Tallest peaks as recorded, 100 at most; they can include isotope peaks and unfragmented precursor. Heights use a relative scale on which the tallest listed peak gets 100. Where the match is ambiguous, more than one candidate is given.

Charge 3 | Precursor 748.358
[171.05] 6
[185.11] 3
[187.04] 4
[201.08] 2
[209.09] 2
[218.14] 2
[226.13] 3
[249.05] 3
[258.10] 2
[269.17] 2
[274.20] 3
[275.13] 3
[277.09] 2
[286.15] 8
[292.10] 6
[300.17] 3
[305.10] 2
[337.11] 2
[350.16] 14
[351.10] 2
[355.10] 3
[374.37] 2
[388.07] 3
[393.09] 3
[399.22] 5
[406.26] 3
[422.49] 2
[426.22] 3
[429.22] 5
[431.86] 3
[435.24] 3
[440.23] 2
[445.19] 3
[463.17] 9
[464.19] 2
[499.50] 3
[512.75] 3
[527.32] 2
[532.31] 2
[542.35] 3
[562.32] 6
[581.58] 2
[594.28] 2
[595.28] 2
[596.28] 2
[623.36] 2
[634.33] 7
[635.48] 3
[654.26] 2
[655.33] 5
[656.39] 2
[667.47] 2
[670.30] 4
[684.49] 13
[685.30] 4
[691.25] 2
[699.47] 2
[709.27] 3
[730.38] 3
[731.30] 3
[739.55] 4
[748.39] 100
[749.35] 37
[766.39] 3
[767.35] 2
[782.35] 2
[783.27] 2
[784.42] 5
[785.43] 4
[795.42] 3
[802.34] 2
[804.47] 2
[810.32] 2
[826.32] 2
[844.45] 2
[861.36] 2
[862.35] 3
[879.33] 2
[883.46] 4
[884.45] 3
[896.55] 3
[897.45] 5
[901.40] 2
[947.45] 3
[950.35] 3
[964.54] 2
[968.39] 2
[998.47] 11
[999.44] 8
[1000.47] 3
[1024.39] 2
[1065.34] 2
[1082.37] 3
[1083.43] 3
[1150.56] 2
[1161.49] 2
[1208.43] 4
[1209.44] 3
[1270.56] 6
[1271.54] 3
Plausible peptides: {"EEQHANTSANYDVELLHHK[Label:13C(6)15N(2)]": 0.99}
Mods: a heavy SILAC label on K19
Calculated mass: 2242.0494 Da
Species: Homo sapiens
Order not fixed by the main ion series: E1-A5, H18-K19
Labelled peaks: y2 292.10, y3 429.22, y4 542.35, y5 655.33, y6 784.42, y7 883.46, y8 998.47, y9 1161.49, b5 595.28, b6 709.27, b6(2+) 355.10, b7 810.32, b8 897.45, b9 968.39, b10 1082.37, b11(2+) 623.36, b13(2+) 730.38, y2-17 275.13, y6-18 766.39, b6-18 691.25, b8-18 879.33, b9-18 950.35, y5 isotope 656.39, y6-18 isotope 767.35, y8 isotope 999.44

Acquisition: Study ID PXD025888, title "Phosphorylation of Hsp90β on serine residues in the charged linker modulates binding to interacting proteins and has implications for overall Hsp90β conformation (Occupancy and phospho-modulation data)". Sample species: Homo sapiens. Measurements were performed with Orbitrap Fusion as the instrument. Expect fragment mass errors of up to 0.5 m/z.